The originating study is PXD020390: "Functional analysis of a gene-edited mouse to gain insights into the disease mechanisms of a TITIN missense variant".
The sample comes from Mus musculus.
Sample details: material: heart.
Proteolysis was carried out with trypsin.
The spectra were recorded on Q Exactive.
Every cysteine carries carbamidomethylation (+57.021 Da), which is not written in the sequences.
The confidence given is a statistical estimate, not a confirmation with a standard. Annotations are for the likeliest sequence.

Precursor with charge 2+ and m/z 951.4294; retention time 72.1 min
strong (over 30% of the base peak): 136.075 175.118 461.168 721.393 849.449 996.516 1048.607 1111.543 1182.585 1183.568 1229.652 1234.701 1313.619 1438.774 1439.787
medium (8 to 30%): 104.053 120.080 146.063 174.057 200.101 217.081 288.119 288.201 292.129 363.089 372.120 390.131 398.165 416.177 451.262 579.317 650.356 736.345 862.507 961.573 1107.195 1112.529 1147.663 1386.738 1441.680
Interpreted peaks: 175.118 y1 +R | 288.201 y2 +L | 451.262 y3 +Y | 579.317 y4 +Q | 650.356 y5 +A | 721.393 y6 +A | 849.449 y8 +GA | 996.516 y9 +F | 1111.543 y10 +D | 1182.585 y11 +A | 1313.619 y12 +M | 1441.680 y13 +Q | 174.057 b1 +[Acetyl]-M | 390.131 b3 +TD | 461.168 b4 +A | 372.120 b3-H2O | 146.063 a1 | 200.101 internal-AQ | 217.081 internal-TD | 292.129 internal-QY | 416.177 internal-TDAQ | 104.053 imm M | 120.080 imm F | 136.075 imm Y
Best hit: [Acetyl]-MTDAQMADFGAAAQYLR (almost certain, 99%)
Modified residues: acetylation on the N-terminus
Theoretical neutral mass: 1900.8448 Da
Precursor error: -0.3 ppm
Intensity explained: 66%
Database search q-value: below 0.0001
From protein: Myosin-6 (Myh6, Q02566)
Location: 1-17
Taxon: Mus musculus
Measured neutral mass: 1900.844 Da
Further peaks fit a co-eluting peptide: GLYQGFSVSVQGIIIYR/2 at m/z 950.52, with 862.507 y7 | 961.573 y8 | 1048.607 y9 | 1234.701 y11